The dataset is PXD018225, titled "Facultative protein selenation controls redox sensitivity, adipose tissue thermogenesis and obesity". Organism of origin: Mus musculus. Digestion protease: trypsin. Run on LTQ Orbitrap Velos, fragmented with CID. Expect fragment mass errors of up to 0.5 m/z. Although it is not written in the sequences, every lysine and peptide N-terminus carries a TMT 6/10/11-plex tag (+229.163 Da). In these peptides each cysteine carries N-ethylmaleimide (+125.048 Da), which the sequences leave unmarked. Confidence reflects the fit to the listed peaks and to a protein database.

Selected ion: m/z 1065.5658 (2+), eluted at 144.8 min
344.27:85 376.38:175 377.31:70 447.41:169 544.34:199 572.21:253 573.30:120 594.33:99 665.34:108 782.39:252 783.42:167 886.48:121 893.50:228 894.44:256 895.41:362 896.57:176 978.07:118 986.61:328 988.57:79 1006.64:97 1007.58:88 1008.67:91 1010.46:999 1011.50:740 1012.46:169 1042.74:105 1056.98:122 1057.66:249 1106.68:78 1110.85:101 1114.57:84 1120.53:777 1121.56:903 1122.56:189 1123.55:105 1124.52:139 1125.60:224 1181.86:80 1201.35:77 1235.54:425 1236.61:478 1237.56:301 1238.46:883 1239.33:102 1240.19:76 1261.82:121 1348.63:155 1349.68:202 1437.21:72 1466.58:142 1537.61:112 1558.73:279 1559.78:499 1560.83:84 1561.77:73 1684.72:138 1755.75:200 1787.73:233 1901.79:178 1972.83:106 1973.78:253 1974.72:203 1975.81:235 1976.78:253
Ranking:
  NCPLIDNICAFAK [99%]
Calculated mass: 2129.1055 Da
Mass error: +5.4 ppm
Backbone bonds with an ion: 10 of 12
Organism: Mus musculus
Precursor neutral mass: 2129.117 Da
Order not shown by the fragments: P3-L4, F11-A12
Interpreted peaks:
376.38	y(1) +K
594.33	y(3) +FA
665.34	y(4) +A
893.50	y(5) +C
1006.64	y(6) +I
1120.53	y(7) +N
1235.54	y(8) +D
1348.63	y(9) +I
1558.73	y(11) +PL
894.44	y(12) 2+ +C
344.27	b(1) +N
572.21	b(2) +C
782.39	b(4) +PL
895.41	b(5) +I
1010.46	b(6) +D
1124.52	b(7) +N
988.57	y(6)-H2O
1106.68	b(7)-H2O
544.34	a(2)
573.30	b(2) isotope
896.57	b(5) isotope
1011.50	b(6) isotope